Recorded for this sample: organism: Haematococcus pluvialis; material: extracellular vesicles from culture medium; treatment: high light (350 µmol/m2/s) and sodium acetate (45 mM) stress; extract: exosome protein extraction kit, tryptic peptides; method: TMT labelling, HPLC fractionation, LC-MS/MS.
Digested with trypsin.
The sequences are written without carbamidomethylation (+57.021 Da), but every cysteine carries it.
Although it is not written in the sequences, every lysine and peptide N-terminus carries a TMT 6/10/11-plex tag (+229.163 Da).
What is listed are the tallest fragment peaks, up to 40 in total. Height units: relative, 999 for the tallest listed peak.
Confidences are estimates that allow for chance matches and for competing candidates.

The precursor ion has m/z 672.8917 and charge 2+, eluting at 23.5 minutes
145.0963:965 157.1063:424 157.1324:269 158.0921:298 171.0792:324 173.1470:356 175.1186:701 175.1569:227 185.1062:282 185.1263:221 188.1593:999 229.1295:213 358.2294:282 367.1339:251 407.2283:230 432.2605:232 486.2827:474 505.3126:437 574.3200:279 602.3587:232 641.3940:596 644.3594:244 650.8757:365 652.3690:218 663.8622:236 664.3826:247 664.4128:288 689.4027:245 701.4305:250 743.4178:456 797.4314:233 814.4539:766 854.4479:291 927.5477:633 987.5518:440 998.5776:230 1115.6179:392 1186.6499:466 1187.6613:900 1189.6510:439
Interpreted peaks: 157.1063 (y1-H2O), 158.0921 (y1-NH3), 175.1186 (y1), 229.1295 (y2-NH3), 358.2294 (b1), 486.2827 (b2), 602.3587 (y6), 644.3594 (b4), 664.3826 (precursor-NH3 2+), 701.4305 (y7), 743.4178 (b5), 797.4314 (b6-NH3), 814.4539 (b6), 927.5477 (b7), 987.5518 (y10), 998.5776 (b8)
What it could be:
1. QQSAVALATAR (firm, 99%)
Modified residues: only the fixed ones
Precursor error: -2.6 ppm
Explained intensity: 39%
Bond coverage: 8 of 10
Protein match: S1 motif domain-containing protein (HaLaN_27510, A0A6A0A8B3)
Residues: 203-213
Stretches of unproven order: S3-A4, T9-A10